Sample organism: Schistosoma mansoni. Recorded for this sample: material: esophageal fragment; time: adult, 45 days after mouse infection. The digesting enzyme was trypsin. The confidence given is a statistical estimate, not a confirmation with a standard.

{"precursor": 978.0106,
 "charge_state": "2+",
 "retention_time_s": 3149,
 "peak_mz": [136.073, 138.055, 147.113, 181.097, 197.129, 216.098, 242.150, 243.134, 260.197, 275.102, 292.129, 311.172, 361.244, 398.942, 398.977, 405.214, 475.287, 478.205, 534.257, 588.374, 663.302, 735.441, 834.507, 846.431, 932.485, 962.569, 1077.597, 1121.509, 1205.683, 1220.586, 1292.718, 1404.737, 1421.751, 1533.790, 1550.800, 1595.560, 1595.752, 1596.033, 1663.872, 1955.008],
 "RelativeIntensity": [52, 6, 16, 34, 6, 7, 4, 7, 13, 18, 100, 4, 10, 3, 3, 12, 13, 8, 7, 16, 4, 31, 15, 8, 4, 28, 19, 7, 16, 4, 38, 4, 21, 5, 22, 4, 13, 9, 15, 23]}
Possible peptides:
1) YQIEESKDGAVFLNTLK (confidence 99%)
Modifications: none
Chemical formula: C88H139N21O29
Monoisotopic mass: 1954.0048 Da
Mass error: +1.0 ppm
Intensity explained: 84%
Backbone bonds with an ion: 14 of 16
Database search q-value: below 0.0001
Neutral mass: 1954.007 Da
Order not fixed by the main ion series: Y1-Q2, G9-A10
Peak assignments:
- y1+, 147.113
- y2+, 260.197
- y3+, 361.244
- y4+, 475.287
- y5+, 588.374
- y6+, 735.441
- y7+, 834.507
- y9+, 962.569
- y10+, 1077.597
- y11+, 1205.683
- y12+, 1292.718
- y13+, 1421.751
- y14+, 1550.800
- y15+, 1663.872
- b2+, 292.129
- b3+, 405.214
- b4+, 534.257
- b5+, 663.302
- b10+, 1121.509
- b11+, 1220.586
- y13-NH3+, 1404.737
- y14-NH3+, 1533.790
- b2-NH3+, 275.102
- precursor+, 1955.008
- internal-NT, 216.098
- internal-QI, 242.150
- internal-IE, 243.134
- imm Y, 136.073